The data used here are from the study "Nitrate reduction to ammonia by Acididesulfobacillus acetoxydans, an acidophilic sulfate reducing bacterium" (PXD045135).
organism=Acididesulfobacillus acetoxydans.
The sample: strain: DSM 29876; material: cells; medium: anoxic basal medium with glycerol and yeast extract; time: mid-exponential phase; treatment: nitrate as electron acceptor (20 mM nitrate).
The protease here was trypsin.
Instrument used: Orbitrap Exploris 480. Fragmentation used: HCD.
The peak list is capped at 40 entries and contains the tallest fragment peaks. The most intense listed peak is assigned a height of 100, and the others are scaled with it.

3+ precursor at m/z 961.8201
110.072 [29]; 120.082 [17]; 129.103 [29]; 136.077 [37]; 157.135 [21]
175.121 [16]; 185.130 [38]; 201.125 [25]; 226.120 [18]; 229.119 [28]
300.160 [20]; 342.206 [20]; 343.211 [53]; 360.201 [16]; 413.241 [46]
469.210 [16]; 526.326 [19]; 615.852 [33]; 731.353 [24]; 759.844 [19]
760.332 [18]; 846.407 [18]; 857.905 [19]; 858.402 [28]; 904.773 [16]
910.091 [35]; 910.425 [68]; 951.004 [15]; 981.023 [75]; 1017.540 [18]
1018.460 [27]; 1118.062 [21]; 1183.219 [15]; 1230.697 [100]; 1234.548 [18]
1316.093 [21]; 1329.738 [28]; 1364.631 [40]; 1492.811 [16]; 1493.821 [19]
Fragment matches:
175.121: y1
343.211: y3
1230.697: y11
615.852: y11++
1329.738: y12
1492.811: y13
981.023: y17++
229.119: b2
469.210: b5-H2O
201.125: a2
731.353: int(PQGWYV)
136.077: imm Y
1493.821: y13 isotope
Likeliest peptide: DLGSNYSDAPQGWYVPTYLIKGDPAR - fairly confident, 90%
PTMs: none
Calculated monoisotopic mass: 2882.3875 Da
Mass error: +17.7 ppm
Intensity explained: 41%
Precursor neutral mass: 2882.438 Da
Stretches of unproven order: D1-L2, G3-A9, P10-W13, P16-D23, P24-A25
Further peaks fit a co-eluting peptide: LALDLIEADYPPEHYNIYPVHFTDGDNIGSDNAR, 4+, precursor 961.96. Ions: b2 185.130, y3 360.201, b4 413.241, b5 526.326, y8 846.407, y10 1018.460